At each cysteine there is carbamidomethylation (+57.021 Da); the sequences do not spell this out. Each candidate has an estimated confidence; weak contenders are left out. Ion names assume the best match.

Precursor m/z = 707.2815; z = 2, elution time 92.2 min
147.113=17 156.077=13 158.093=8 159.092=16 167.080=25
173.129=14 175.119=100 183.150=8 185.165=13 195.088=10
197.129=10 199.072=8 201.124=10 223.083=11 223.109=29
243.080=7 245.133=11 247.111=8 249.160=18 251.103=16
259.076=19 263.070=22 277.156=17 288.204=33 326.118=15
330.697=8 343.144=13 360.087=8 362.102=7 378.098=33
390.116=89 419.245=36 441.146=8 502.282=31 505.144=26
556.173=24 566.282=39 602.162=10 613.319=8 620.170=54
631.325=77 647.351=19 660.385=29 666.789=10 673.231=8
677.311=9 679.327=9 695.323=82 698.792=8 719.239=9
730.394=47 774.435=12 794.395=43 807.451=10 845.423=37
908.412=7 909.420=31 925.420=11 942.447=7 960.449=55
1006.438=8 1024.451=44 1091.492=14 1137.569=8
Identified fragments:
y1-NH3	158.093
y1	175.119
b2	243.080
int(MI)	245.133
int(M[Oxidation]D)	263.070
y2	288.204
b3-CH4SO	326.118
int(M[Oxidation]DD)	378.098
b3	390.116
y3	419.245
b4-CH4SO	441.146
y4-CH4SO	502.282
b4	505.144
b5-CH4SO	556.173
y4	566.282
b5-H2O	602.162
b5	620.170
y5-CH4SO	631.325
y5-H2O	677.311
y5	695.323
b6	719.239
y6-CH4SO	730.394
y6	794.395
y7-CH4SO	845.423
y7	909.420
y8-CH4SO	960.449
y8-H2O	1006.438
y8	1024.451
Ranking:
- [Gln->pyro-Glu]-QMM[Oxidation]DDVEM[Oxidation]MIR - 70%
- [Gln->pyro-Glu]-QM[Oxidation]MDDVEM[Oxidation]MIR - 20%
- [Gln->pyro-Glu]-QMM[Oxidation]DDVEMM[Oxidation]IR - 10%
Observed mass: 1412.548 Da

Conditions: The sample was obtained from Bombyx mori. Sample conditions: material: whole animal; time: pupa, day 3 post-pupation; stage: pupa. Protein cleavage by trypsin. For these measurements the instrument was Orbitrap Exploris 480 and fragmentation was done by HCD.